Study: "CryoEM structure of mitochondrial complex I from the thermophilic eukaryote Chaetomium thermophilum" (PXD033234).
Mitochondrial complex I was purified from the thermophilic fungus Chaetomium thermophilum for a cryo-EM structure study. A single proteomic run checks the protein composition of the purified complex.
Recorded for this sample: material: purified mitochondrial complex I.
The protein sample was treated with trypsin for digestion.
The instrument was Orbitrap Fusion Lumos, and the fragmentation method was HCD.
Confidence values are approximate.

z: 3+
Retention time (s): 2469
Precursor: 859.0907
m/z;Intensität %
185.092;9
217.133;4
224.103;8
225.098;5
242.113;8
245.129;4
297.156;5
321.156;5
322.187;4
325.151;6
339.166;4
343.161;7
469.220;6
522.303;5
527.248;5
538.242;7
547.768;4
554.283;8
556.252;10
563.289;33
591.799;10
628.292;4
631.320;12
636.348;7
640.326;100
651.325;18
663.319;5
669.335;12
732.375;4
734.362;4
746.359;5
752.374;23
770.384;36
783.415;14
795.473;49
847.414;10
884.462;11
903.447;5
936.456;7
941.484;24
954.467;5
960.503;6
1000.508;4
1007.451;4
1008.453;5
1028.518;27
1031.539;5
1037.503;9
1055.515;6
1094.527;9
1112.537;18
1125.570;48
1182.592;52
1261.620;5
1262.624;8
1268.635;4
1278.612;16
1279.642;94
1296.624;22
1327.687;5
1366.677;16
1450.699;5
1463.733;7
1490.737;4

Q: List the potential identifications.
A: {"PFSHSITPSTGPSPGPSGTFNSLFR": "near certain, 99%"}

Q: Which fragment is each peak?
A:
y2	322.187
y4	522.303
y5	636.348
y6	783.415
y7	884.462
y8	941.484
y9	1028.518
y10	1125.570
y10 2+	563.289
y11	1182.592
y11 2+	591.799
y12	1279.642
y12 2+	640.326
y13	1366.677
y14	1463.733
y14 2+	732.375
y18 2+	903.447
b2	245.129
b4	469.220
b5	556.252
b6	669.335
b7	770.384
b9	954.467
b10	1055.515
b11	1112.537
b13	1296.624
b15	1450.699
y10-H2O 2+	554.283
y12-NH3	1262.624
y12-H2O 2+	631.320
b5-H2O	538.242
b6-H2O	651.325
b7-H2O	752.374
b9-H2O	936.456
b10-H2O	1037.503
b11-H2O	1094.527
b11-H2O 2+	547.768
b13-H2O	1278.612
a2	217.133
a13	1268.635
int. PS	185.092
int. GPS-H2O	224.103
int. SH	225.098
int. GPS	242.113
int. GPSP	339.166
int. PSTG	343.161
int. PSTGPS	527.248

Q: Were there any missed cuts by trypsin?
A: The peptide contains none.

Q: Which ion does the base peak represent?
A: m/z 640.326 = y12 2+; the last 12 residues (PGPSGTFNSLFR), charge 2+.

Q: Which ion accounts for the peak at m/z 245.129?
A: Ion: b2. m/z: 245.129. Corresponds to the first 2 residues (PF), charge 1+.